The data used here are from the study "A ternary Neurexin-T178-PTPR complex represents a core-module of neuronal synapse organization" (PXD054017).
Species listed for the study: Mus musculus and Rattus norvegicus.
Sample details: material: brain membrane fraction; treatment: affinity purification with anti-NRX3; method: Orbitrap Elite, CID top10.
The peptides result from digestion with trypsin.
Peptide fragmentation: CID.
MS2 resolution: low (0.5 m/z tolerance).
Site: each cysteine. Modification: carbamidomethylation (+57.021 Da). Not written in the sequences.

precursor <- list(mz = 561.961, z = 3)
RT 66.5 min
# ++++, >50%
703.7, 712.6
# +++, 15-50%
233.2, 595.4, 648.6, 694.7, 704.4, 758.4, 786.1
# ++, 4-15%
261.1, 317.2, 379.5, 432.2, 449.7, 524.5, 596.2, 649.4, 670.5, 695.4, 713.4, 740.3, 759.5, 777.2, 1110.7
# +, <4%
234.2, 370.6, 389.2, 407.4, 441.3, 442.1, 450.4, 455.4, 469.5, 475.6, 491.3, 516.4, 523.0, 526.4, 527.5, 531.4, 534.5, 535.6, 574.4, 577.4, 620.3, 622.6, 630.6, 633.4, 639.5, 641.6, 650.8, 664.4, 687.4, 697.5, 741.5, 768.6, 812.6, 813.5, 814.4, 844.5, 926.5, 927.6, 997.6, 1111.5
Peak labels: y_3 +GLK at 317.2, y_4 +D at 432.2, y_5 +Y at 595.4, y_6 +Y at 758.4, y_9 +S(-18.01)GL at 997.6, y_10 +L at 1110.7, y_12(2+) +GQ at 648.6, y_13(2+) +Q at 712.6, y_14(2+) +F at 786.1, b_2 +LF at 261.1, b_3 +Q at 389.2, b_5 +GQ at 574.4, b_6 +L at 687.4, b_8 +S(-18.01)G at 813.5, b_8(2+) at 407.4, b_9 +L at 926.5, y_5-18 at 577.4, y_6-18 at 740.3, a_2 at 233.2, y_13-18(2+) or b_13-18(2+) at 703.7, y_14-18(2+) or y_14-17(2+) at 777.2, y_5+i at 596.2, y_6-18+i at 741.5, y_6+i at 759.5, b_9+i at 927.6, y_10+i at 1111.5
Peptide candidates:
  LFQGQLS(-18.01)GLYYDGLK (confidence 0.85)
PTMs: dehydration on S7
Calculated mass: 1682.8668 Da
Cleavages seen: 10 of 14
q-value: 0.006
Residues the ladder does not order: G4-Q5, S7-G8, G13-K15